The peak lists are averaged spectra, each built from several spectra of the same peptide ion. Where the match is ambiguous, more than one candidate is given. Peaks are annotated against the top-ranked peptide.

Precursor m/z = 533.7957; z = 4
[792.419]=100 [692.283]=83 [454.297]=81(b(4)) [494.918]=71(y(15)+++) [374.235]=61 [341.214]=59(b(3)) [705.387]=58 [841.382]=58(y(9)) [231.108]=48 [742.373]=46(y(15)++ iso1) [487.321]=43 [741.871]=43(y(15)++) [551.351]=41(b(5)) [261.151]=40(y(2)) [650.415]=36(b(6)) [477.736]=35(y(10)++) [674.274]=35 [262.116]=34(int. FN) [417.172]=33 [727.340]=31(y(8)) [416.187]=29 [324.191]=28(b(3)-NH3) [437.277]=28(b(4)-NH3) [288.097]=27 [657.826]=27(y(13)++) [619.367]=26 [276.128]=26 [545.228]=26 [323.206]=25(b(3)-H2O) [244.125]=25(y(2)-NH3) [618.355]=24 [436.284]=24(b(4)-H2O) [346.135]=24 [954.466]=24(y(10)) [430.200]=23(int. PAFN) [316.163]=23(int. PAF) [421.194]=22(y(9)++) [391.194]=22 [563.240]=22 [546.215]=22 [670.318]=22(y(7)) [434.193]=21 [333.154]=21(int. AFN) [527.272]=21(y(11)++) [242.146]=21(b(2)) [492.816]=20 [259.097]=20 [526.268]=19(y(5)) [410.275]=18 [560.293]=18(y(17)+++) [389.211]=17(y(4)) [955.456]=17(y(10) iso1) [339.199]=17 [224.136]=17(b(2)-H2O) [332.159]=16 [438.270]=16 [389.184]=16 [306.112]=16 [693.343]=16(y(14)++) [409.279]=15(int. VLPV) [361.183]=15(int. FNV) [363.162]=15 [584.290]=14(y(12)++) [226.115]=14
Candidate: QLVLPVPAFNVINGGSHAGNK, probability 0.99
Modified residues: none; Taxon: Zea mays; Order not fixed by the main ion series: Q1-L2, G15-S16, A18-G19, N20-K21

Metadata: The sample is from Zea mays. Fragmentation: CID.